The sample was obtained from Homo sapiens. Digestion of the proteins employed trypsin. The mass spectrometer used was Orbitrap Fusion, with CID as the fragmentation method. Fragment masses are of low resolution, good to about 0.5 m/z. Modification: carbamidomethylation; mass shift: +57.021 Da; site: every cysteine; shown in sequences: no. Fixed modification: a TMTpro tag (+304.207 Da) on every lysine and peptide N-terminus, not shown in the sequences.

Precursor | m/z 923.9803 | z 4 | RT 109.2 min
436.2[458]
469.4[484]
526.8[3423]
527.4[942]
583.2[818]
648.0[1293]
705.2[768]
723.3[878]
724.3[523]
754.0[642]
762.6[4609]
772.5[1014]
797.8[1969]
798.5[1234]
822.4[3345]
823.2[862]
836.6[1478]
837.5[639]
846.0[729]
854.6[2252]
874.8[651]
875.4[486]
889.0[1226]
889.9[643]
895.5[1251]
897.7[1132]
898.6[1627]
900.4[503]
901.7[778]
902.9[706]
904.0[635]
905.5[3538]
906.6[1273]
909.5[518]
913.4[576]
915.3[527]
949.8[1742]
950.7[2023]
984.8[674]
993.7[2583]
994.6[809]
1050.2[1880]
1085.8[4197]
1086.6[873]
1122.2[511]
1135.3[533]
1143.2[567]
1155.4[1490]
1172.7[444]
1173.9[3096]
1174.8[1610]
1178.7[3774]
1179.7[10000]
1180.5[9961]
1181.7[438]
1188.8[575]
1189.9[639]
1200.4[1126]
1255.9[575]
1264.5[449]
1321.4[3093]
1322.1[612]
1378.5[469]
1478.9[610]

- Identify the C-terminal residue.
  R = arginine.

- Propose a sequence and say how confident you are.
  #1 KAEDIENDALSPEEQEECKNYLR | 99%

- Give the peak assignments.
  469.4 b3++; 526.8 b4++; 648.0 b6++; 762.6 b8++ or y16+++; 772.5 y9++; 854.6 b10++; 889.0 b11-H2O++; 901.7 y11++; 909.5 a3; 949.8 y12++; 993.7 y13++; 1050.2 y14++; 1085.8 y15++; 1143.2 y16++; 1173.9 b22+++; 1200.4 y17++; 1264.5 y18++; 1321.4 y19++; 1478.9 y22++

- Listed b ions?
  b3, b4, b6, b10 and b22.